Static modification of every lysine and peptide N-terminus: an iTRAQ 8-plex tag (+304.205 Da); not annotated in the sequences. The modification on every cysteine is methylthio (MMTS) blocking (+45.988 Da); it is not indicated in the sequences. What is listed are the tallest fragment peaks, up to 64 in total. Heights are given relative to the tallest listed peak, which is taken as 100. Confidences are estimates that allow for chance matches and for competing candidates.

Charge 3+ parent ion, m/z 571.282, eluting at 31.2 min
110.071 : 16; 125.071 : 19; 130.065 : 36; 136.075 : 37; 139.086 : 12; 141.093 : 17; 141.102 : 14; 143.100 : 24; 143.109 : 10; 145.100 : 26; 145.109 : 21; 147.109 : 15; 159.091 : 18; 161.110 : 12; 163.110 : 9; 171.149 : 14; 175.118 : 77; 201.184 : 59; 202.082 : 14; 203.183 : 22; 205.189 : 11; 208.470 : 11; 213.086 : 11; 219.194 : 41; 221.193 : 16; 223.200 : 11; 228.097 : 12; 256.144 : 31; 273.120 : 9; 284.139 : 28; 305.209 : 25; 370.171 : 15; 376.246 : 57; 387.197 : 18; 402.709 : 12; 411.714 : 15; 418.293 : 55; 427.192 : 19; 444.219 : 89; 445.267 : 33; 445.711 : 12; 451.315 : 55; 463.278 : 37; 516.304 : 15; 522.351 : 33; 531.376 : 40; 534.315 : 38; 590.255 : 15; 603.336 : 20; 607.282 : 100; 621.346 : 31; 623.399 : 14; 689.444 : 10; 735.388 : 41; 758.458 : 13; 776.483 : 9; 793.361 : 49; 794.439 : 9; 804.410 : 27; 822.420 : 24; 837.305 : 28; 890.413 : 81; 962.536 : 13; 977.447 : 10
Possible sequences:
* ASASNSPWYGPDR, 0.99
Mods: only the fixed ones | Calculated monoisotopic mass: 1710.8269 Da | Explained intensity: 57% | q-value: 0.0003 | Source protein: Chlorophyll a-b binding protein, chloroplastic (LOC123169666, A0A3B6TJG2) | Organism: Triticum aestivum | Measured neutral mass: 1710.824 Da | Stretches of unproven order: P11-D12
Fragment assignments: 175.118 is y1, 387.197 is y3, 444.219 is y4, 607.282 is y5, 793.361 is y6, 890.413 is y7, 445.711 is y7++, 977.447 is y8, 376.246 is b1, 463.278 is b2, 534.315 is b3, 621.346 is b4, 735.388 is b5, 822.420 is b6, 273.120 is y2-NH3, 370.171 is y3-NH3, 427.192 is y4-NH3, 590.255 is y5-NH3, 445.267 is b2-H2O, 516.304 is b3-H2O, 603.336 is b4-H2O, 804.410 is b6-H2O, 202.082 is internal SN, 213.086 is internal PD, 256.144 is internal PW-CO, 284.139 is internal PW, 136.075 is immonium Y, 159.091 is immonium W, 305.209 is whole tag

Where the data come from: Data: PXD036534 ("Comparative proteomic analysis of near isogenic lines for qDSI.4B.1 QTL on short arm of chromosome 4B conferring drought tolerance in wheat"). Species of origin: Triticum aestivum. Flag leaf protein extracted in SDS buffer, chloroform/methanol precipitated, trypsin digested, reduced/alkylated (TCEP/MMTS), iTRAQ 8-plex labelled and pooled; high-pH C18 fractionation into 12 fractions; nanoLC C18 on Q Exactive HF, data-dependent MS/MS. The digestion used trypsin. The data come from Q Exactive HF.